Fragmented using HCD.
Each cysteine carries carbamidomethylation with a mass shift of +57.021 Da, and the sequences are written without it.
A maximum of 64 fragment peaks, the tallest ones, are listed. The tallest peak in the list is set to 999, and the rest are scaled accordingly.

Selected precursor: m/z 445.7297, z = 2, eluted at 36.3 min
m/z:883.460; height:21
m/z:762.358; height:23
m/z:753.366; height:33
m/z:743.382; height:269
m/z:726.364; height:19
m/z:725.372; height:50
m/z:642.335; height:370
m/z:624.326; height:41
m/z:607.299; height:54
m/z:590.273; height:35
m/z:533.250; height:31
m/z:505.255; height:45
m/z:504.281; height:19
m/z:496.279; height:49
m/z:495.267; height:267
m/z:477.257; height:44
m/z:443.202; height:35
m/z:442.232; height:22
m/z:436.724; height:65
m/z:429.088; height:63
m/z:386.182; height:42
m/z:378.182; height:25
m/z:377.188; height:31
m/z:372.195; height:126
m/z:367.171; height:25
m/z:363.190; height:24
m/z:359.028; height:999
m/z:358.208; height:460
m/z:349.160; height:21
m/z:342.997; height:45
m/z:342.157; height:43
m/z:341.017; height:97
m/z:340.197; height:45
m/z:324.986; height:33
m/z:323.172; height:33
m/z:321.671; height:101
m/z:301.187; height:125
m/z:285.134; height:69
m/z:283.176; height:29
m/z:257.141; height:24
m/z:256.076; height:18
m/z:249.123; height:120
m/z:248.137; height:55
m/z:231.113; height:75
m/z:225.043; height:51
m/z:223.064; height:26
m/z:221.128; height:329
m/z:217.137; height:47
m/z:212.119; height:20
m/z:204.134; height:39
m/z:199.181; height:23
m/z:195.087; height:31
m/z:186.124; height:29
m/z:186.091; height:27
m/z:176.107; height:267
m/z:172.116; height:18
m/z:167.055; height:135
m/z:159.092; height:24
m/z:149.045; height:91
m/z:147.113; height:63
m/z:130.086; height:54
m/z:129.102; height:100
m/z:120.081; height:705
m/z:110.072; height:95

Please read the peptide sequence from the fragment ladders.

The precursor has m/z 445.7297 and charge 2+, which gives a neutral mass of 889.445 Da.

Take water plus a proton (19.018) as the start and read the y series from the C-terminus:
y1 147.113: +128.095 = K
y2 204.134: +57.021 = G
y3 301.187: +97.053 = P
y4 358.208: +57.021 = G
y5 495.267: +137.059 = H
y6 642.335: +147.068 = F
y7 743.382: +101.047 = T
From the last y ion to the whole peptide (MH+): 147.07 = F

b series, read from the N-terminus, starting from a proton (1.007):
b2 249.123: +248.116 = a gap, perhaps F + T
b4 533.250: +284.127 = a gap, perhaps F + H
b5 590.273: +57.023 = G
The last b ion falls 282.17 short of MH+ minus water, which corresponds to a gap, not read here

The matched peptide reads FTFHGPGK and has a calculated mass of 889.445 Da.

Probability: 99%
Peak annotations: imm(F) (120.081), y4 (358.208), y6 (642.335), a2 (221.128), y7 (743.382), y5 (495.267), y7(2+) (372.195), y3 (301.187), b2 (249.123), y6(2+) (321.671), y1-18 (129.102), imm(H) (110.072), b2-18 (231.113), FH internal (285.134), precursor-18(2+) (436.724), y1 (147.113), y5(2+) (248.137), y1-17 (130.086), y7-18 (725.372), y4-18 (340.197), a4 (505.255), FHG internal (342.157), TFH internal (386.182), y2 (204.134), b5 (590.273), TFHG internal (443.202), b4 (533.250), HG internal (195.087), y2-18 (186.124), y3-18 (283.176), b3-18 (378.182), y7-18(2+) (363.190), FH-28 internal (257.141), HGPG internal (349.160)